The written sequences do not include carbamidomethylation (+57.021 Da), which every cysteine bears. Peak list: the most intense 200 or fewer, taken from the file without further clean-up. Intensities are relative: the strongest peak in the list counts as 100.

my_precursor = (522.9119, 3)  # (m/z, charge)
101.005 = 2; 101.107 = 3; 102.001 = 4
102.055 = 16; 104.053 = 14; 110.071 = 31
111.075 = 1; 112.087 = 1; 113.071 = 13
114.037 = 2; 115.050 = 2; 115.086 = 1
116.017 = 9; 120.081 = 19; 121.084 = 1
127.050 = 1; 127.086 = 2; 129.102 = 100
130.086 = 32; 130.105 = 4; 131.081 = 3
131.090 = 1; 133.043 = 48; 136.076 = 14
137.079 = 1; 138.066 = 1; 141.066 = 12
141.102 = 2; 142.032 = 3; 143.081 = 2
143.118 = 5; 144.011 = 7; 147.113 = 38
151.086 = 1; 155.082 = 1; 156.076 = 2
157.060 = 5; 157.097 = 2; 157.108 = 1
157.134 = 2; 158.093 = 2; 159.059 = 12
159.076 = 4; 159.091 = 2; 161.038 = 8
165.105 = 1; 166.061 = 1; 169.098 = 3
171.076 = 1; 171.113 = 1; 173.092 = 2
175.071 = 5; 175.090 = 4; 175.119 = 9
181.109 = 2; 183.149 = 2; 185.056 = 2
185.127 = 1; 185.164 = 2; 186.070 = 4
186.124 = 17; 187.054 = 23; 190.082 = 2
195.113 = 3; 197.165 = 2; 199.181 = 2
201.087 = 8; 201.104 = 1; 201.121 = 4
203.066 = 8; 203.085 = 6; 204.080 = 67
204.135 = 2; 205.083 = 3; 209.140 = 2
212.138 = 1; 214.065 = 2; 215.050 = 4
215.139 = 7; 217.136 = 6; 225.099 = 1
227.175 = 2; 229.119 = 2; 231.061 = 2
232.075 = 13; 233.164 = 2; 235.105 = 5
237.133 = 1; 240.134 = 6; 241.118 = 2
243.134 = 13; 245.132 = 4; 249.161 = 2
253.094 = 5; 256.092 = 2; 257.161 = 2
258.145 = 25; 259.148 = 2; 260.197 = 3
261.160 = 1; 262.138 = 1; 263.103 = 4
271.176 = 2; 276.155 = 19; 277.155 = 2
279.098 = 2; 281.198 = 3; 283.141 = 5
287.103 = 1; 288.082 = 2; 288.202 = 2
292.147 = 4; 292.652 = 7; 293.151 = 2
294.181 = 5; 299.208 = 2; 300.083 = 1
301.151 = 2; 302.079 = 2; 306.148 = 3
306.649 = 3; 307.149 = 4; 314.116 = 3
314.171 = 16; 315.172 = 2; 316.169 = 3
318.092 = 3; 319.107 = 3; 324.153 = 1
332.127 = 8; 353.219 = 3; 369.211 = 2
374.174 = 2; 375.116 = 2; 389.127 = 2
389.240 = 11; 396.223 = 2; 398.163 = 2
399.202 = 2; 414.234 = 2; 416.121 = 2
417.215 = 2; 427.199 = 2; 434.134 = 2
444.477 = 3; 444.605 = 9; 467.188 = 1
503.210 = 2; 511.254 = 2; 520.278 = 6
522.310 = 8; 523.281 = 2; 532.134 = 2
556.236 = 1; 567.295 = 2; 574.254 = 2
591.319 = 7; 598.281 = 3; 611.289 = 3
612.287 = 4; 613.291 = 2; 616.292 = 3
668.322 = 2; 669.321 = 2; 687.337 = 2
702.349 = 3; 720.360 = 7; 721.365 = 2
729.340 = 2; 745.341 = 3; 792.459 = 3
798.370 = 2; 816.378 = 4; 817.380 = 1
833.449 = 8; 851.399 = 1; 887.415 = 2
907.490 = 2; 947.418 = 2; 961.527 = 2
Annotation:
- 147.113: y1 +K
- 276.155: y2 +E
- 389.240: y3 +L
- 520.278: y4 +M
- 591.319: y5 +A
- 720.360: y6 +E
- 833.449: y7 +L
- 567.295: y10²⁺ +DGK
- 668.322: y12²⁺ +SD
- 232.075: b2 +CA
- 319.107: b3 +S
- 434.134: b4 +D
- 129.102: y1-H2O
- 130.086: y1-NH3
- 258.145: y2-H2O
- 702.349: y6-H2O
- 616.292: y11-NH3²⁺
- 214.065: b2-H2O
- 416.121: b4-H2O
- 133.043: a1
- 204.080: a2
- 288.082: internal DDG
- 299.208: internal GKL
- 300.083: internal SDD-H2O
- 301.151: internal DGK
- 314.116: internal EAM-H2O
- 314.171: internal LEA
- 316.169: internal AML
- 318.092: internal SDD
- 332.127: internal EAM
- 374.174: internal MLE
- 375.116: internal SDDG
- 414.234: internal DGKL
- 101.107: imm(K)
- 102.055: imm(E)
- 104.053: imm(M)
- 130.105: y1-H2O+i
- 131.090: y1-NH3+i
- 205.083: a2+i
- 259.148: y2-H2O+i
- 315.172: internal LEA+i
- 721.365: y6+i
Likeliest peptide: CASDDGKLEAMLEK
Assignment confidence: 99%
Molecular formula: C63H107N17O25S2
Mass error: +4.7 ppm
Intensity explained: 49%
Backbone bonds with an ion: 10 of 13
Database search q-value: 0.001
Source protein: Myoglobin (CLF_111409, G7YUT9)
Location: 32-45
Observed mass: 1565.714 Da
Order not fixed by the main ion series: C1-A2, D5-K7

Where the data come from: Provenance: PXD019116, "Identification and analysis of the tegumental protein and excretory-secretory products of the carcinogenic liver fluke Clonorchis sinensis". Species in the dataset: Rattus norvegicus and Clonorchis sinensis. Experimental condition: time: adult stage. Digested with trypsin. These spectra were measured on LTQ Orbitrap Elite.